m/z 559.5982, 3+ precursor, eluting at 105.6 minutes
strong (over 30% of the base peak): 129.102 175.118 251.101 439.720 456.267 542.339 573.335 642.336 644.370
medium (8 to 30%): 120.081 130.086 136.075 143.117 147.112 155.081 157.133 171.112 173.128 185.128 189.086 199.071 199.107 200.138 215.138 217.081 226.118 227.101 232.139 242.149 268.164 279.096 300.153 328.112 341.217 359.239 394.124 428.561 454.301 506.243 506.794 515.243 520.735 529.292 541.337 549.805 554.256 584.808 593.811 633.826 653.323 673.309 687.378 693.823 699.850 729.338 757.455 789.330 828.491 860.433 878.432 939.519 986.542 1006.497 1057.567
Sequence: DYDPEANK(cam)DNVLAR, 70%; or anything else, 30%
Precursor neutral mass: 1675.773 Da
Peak labels: 175.118 [y1], 359.239 [y3], 687.378 [y6], 986.542 [y8], 1057.567 [y9], 529.292 [y9(2+)], 593.811 [y10(2+)], 642.336 [y11(2+)], 428.561 [y11(3+)], 699.850 [y12(2+)], 279.096 [b2], 394.124 [b3], 584.808 [y10-H2O(2+)], 633.826 [y11-NH3(2+)], 251.101 [a2], 136.075 [imm Y]

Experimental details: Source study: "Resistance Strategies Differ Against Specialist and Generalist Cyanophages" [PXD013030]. Sample details: organism: Synechococcus; treatment: cyanophage infection. Peptides were produced with trypsin as the protease. Instrument: Q Exactive; fragmentation: HCD.